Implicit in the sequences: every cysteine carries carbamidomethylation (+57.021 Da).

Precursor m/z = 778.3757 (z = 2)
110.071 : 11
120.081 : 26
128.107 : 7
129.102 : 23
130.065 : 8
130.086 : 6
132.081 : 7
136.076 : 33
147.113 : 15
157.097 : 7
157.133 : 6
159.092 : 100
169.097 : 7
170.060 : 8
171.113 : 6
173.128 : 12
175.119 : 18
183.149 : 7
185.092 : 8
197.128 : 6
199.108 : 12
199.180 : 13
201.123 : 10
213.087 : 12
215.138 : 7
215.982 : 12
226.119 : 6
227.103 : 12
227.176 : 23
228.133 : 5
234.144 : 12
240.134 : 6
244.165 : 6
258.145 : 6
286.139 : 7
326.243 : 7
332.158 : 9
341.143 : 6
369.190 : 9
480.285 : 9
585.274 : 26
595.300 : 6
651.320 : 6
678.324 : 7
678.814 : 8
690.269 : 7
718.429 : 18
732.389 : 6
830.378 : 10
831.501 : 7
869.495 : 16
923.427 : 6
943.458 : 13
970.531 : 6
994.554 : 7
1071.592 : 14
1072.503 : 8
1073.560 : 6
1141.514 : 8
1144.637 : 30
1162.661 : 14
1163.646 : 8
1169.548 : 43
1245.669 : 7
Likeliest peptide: ISWPENSFDFVSK (high)
Mods: none
Intensity explained: 43%
Bonds covered: 8 of 12
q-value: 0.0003
Neutral mass: 1554.737 Da
Explained peaks: 120.081 (imm. F) | 129.102 (y1-H2O) | 130.086 (y1-NH3) | 147.113 (y1) | 159.092 (imm. W) | 173.128 (a2) | 201.123 (b2) | 234.144 (y2) | 341.143 (PEN internal) | 369.190 (b3-H2O) | 480.285 (y4) | 585.274 (y10++) | 595.300 (y5) | 678.324 (y11++) | 690.269 (PENSFD internal) | 943.458 (y8) | 1072.503 (y9) | 1169.548 (y10)

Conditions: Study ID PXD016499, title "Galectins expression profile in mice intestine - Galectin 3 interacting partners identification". The sample originates from Mus musculus. Sample details: strain: C57BL/6; material: jejunum enterocytes. Proteins were subjected to digestion with trypsin. Ions fragmented via HCD.